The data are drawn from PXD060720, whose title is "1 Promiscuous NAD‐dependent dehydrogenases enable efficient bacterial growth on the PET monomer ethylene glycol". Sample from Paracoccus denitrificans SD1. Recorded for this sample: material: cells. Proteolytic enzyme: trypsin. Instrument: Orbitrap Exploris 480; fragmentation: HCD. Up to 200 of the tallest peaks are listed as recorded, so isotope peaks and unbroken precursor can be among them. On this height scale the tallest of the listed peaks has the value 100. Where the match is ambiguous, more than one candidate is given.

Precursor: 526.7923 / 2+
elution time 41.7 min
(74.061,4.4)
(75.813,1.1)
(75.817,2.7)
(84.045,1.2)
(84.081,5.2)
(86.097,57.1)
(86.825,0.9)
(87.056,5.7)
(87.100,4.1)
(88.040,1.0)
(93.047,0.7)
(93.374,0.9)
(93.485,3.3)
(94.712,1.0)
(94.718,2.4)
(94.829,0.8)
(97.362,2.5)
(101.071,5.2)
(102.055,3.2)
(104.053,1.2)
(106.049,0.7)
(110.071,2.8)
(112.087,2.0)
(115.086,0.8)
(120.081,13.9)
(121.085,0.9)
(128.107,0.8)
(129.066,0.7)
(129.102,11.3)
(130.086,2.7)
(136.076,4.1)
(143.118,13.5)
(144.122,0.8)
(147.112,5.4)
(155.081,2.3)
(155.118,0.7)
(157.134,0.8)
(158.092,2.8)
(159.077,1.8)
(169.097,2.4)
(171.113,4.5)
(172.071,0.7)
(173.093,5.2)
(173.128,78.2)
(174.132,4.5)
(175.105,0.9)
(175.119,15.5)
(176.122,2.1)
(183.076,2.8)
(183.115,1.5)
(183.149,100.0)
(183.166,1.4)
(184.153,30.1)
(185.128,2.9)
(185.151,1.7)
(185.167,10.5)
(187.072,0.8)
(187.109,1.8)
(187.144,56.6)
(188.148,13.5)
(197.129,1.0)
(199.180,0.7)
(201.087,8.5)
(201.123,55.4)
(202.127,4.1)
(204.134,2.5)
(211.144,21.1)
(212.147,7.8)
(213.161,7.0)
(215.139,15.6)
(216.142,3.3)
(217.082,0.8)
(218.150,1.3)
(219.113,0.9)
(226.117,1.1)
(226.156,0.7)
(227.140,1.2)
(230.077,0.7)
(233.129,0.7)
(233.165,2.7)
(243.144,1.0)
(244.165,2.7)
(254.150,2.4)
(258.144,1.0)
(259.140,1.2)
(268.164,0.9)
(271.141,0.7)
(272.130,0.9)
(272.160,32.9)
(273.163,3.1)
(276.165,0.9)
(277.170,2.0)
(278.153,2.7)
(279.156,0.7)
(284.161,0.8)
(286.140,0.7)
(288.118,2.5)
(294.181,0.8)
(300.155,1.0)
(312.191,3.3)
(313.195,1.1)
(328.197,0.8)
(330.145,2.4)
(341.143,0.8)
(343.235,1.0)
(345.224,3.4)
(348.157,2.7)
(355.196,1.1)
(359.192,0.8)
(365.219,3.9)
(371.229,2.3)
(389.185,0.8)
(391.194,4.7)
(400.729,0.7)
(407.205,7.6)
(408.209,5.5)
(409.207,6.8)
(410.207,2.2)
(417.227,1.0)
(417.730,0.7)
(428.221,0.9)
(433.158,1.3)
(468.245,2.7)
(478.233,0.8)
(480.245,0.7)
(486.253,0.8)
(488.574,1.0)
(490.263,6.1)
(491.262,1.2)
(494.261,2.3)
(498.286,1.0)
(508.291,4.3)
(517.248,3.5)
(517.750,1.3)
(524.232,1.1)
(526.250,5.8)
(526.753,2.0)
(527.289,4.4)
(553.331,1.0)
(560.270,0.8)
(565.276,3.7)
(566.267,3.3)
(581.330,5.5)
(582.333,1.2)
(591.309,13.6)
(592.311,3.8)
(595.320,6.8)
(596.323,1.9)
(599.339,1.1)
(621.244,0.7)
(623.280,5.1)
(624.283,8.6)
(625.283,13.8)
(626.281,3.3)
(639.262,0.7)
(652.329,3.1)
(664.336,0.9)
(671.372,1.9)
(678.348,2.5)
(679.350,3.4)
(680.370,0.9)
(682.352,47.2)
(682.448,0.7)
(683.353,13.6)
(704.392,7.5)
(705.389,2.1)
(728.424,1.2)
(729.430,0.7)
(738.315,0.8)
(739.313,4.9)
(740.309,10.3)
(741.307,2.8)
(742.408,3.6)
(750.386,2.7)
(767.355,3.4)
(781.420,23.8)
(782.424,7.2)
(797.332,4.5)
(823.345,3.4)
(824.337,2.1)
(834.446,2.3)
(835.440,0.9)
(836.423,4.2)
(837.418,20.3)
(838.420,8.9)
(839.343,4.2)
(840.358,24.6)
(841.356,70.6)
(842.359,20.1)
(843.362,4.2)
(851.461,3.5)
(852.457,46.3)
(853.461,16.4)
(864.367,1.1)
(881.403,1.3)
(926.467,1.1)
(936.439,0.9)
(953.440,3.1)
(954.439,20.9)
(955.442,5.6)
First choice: SLAVSSYGIR (confidence 99%)
Bond coverage: 7 of 9
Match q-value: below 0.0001
Protein's organism: Paracoccus denitrificans
Neutral mass: 1051.570 Da
Residues the ladder does not order: S1-L2, G8-I9
Fragment ions: a2 at 173.13, L/I immonium at 86.10, b2 at 201.12, y6 at 682.35, y8 at 852.46, b3 at 272.16, y7 at 781.42, y8 13C at 853.46, y1 at 175.12, y6 13C at 683.35, y7 13C at 782.42, y5 at 595.32, a2 13C at 174.13, y4 at 508.29, b2 13C at 202.13, L/I immonium 13C at 87.10, Y immonium at 136.08, y3 at 345.22, b3 13C at 273.16, y1-NH3 at 158.09, a3 at 244.17, b3-H2O at 254.15, b4 at 371.23, y8-H2O at 834.45, y1 13C at 176.12, R-NH3 immonium at 112.09, y5 13C at 596.32, b2-H2O at 183.12, int(AVS) at 258.14, a4 at 343.24, y6-H2O at 664.34, y3-NH3 at 328.20